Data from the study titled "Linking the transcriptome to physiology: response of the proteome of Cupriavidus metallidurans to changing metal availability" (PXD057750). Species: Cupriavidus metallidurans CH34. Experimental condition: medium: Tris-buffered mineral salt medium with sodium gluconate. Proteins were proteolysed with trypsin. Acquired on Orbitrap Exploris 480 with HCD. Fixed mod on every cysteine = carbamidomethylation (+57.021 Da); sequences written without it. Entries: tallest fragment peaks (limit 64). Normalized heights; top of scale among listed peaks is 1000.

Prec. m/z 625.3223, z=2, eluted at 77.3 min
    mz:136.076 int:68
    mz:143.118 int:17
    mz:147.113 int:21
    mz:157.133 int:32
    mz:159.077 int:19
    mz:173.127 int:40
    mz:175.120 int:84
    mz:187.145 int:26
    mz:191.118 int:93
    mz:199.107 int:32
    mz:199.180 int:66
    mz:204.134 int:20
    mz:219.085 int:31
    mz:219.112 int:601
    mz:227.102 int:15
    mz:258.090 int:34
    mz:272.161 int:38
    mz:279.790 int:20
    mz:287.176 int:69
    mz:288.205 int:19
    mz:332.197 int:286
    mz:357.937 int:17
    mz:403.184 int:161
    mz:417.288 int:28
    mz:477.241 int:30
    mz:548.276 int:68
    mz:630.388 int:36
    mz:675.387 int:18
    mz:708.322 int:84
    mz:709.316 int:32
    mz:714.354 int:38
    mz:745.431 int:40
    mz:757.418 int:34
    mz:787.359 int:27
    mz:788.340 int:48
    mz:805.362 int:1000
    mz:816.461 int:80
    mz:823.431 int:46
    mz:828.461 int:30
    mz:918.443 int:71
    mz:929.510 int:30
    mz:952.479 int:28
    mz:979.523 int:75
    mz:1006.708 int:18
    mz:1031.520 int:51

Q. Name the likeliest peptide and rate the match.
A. FALIPCAGTGSR (0.99)

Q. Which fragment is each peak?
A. 805.362 [y8], 219.112 [b2], 332.197 [b3], 403.184 [y8^2], 191.118 [a2], 175.120 [y1], 918.443 [y9], 548.276 [y6], 1031.520 [y10], 788.340 [y8-NH3], 258.090 [int PC], 477.241 [y5], 787.359 [y8-H2O], 159.077 [int GT]

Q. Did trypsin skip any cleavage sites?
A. Missed cleavages: none.